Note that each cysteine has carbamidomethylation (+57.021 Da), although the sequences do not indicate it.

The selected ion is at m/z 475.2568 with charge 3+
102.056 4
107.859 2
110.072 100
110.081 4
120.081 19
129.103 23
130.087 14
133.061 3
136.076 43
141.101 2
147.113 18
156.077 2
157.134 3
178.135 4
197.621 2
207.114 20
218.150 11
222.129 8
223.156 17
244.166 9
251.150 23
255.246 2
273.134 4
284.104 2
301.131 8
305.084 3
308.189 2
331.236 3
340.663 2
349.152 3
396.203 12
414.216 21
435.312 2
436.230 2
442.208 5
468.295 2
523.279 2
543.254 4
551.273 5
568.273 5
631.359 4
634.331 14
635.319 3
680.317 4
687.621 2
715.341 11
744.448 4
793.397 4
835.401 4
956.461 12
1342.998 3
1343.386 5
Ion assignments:
147.113,y1 +K
218.150,y2 +A
331.236,y3 +L
468.295,y4 +H
631.359,y5 +Y
744.448,y6 +L
251.150,b2 +HL
414.216,b3 +Y
551.273,b4 +H
680.317,b5 +E
340.663,b5++
793.397,b6 +L
956.461,b7 +Y
129.103,y1-H2O
130.087,y1-NH3
396.203,b3-H2O
223.156,a2
523.279,a4
273.134,int(YH-CO)
301.131,int(YH)
543.254,int(LYHE)
102.056,imm(E)
110.072,imm(H)
136.076,imm(Y)
Interpretation: HLYHELYHLAK - 0.99
Mods: none; Elemental formula: C68H98N18O16; Explained intensity: 70%; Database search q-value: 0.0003; Protein: Ribosomal protein L19 (SMACR_12706, A0A8S8ZZE1); Precursor neutral mass: 1422.749 Da

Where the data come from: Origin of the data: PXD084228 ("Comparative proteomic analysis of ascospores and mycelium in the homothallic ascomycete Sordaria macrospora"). Sample from Sordaria macrospora. The sample: genotype: wild type; medium: SWG medium. The sample was digested using trypsin. Note that the data were acquired on Q Exactive HF with HCD fragmentation.